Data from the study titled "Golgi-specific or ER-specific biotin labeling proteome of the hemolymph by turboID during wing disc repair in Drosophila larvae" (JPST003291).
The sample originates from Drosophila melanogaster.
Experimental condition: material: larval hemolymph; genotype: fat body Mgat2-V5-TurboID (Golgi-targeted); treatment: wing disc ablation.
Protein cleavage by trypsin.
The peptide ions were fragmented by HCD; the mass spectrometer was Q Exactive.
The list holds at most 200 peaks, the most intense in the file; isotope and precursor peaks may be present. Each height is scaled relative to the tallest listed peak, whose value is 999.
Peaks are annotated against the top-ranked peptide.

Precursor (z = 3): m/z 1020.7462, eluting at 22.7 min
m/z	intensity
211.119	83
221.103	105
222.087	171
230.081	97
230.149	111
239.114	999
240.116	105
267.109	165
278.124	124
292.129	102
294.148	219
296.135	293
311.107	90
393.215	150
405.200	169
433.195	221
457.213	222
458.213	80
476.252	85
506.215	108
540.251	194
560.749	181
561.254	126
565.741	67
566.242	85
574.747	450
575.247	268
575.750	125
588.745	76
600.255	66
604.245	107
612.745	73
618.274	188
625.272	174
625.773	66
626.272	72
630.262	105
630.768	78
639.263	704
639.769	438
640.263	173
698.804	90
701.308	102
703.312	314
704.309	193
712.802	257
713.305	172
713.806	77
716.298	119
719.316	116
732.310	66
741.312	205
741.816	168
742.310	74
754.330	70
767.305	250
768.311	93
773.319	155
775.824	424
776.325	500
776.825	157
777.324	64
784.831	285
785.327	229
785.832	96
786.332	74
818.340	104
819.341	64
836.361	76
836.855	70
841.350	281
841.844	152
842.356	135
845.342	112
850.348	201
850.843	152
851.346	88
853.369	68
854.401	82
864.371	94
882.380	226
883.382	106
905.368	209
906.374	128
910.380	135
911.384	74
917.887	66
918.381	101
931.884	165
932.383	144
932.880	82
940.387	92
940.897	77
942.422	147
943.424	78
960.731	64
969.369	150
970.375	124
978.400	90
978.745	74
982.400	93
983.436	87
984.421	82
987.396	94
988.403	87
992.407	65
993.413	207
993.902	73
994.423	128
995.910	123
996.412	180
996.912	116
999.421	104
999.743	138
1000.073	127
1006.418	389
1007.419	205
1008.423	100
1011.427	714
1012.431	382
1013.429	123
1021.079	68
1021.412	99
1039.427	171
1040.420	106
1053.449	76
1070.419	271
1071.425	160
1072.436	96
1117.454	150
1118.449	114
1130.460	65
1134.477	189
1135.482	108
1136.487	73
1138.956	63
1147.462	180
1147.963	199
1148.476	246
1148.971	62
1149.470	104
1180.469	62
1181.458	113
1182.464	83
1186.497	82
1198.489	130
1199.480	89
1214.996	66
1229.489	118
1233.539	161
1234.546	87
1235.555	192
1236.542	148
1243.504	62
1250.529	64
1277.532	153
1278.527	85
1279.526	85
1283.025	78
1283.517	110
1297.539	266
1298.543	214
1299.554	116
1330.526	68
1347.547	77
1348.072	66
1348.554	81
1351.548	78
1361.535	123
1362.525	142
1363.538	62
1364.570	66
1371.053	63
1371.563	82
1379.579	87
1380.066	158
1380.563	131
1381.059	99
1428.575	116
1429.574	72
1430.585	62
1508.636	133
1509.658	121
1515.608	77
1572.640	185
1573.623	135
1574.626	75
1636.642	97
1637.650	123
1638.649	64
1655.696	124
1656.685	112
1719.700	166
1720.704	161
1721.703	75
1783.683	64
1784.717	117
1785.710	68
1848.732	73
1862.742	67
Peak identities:
a2	211.119
b2-H2O	221.103
y2-CH4SO	230.149
b2	239.114
b2 13C	240.116
int(EH)	267.109
b3-H2O	278.124
int(YQ)	292.129
y2	294.148
b3	296.135
int(YM[Oxidation])	311.107
y3-CH4SO	393.215
a4	405.200
b4	433.195
y3	457.213
y3 13C	458.213
b9++	506.215
y4-CH4SO	540.251
b10-H2O++	565.741
b10-H2O++ 13C	566.242
b10++	574.747
b10++ 13C	575.247
b10++ 13C2	575.750
y4	604.245
b6	618.274
b11-H2O++	630.262
b11-H2O++ 13C	630.768
b11++	639.263
b11++ 13C	639.769
b7-H2O	701.308
y5-CH4SO	703.312
y5-CH4SO 13C	704.309
b12++	712.802
b12++ 13C	713.305
b12++ 13C2	713.806
b7	719.316
b13-H2O++	732.310
b13++	741.312
b13++ 13C	741.816
b13++ 13C2	742.310
y5	767.305
y5 13C	768.311
b14-H2O++	775.824
b14-NH3++	776.325
b14-NH3++ 13C	776.825
b14-NH3++ 13C2	777.324
b14++	784.831
b14++ 13C	785.327
b14++ 13C2	785.832
b14++ 13C3	786.332
y6-CH4SO	818.340
y6-CH4SO 13C	819.341
b15-H2O++	841.350
b15++	850.348
b15++ 13C	850.843
b15++ 13C2	851.346
b8-H2O	864.371
b8	882.380
b8 13C	883.382
y7-CH4SO	905.368
y7-CH4SO 13C	906.374
b16++	931.884
b16++ 13C	932.383
b16++ 13C2	932.880
y7	969.369
y7 13C	970.375
a9	983.436
b17-NH3++	987.396
b9-H2O	993.413
b9-H2O 13C	994.423
b17++	995.910
b17++ 13C	996.412
b17++ 13C2	996.912
y8-CH4SO	1006.418
y8-CH4SO 13C	1007.419
y8-CH4SO 13C2	1008.423
b9	1011.427
b9 13C	1012.431
b9 13C2	1013.429
y8	1070.419
y8 13C	1071.425
y8 13C2	1072.436
y9-CH4SO	1134.477
y9-CH4SO 13C	1135.482
y9-CH4SO 13C2	1136.487
b20-NH3++	1138.956
b20++	1147.462
b20++ 13C	1147.963
y9-H2O	1180.469
y9-NH3	1181.458
y9-NH3 13C	1182.464
y9	1198.489
b11	1277.532
b11 13C	1278.527
b11 13C2	1279.526
y10-CH4SO	1297.539
y10-CH4SO 13C	1298.543
y10-CH4SO 13C2	1299.554
y10	1361.535
y11-CH4SO	1428.575
y11-CH4SO 13C	1429.574
y11-CH4SO 13C2	1430.585
y12-CH4SO	1515.608
y13-CH4SO	1572.640
y13	1636.642
y13 13C	1637.650
y13 13C2	1638.649
y14-CH4SO	1719.700
y14-CH4SO 13C	1720.704
y14-CH4SO 13C2	1721.703
y14	1783.683
b16	1862.742
Interpretation: THGHGQTYEHEFGSMYQTSDYM[Oxidation]YM[Oxidation]K
Probability correct: 0.99
Modifications: oxidation on M22 and oxidation on M24; Formula: C132H182N34O45S3; Theoretical neutral mass: 3059.2160 Da; Intensity explained: 68%; Cleavages seen: 20 of 24; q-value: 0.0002; Organism: Drosophila melanogaster; Neutral mass: 3059.217 Da; Order not fixed by the main ion series: T1-H2, G5-Q6, S19-D20, M24-K25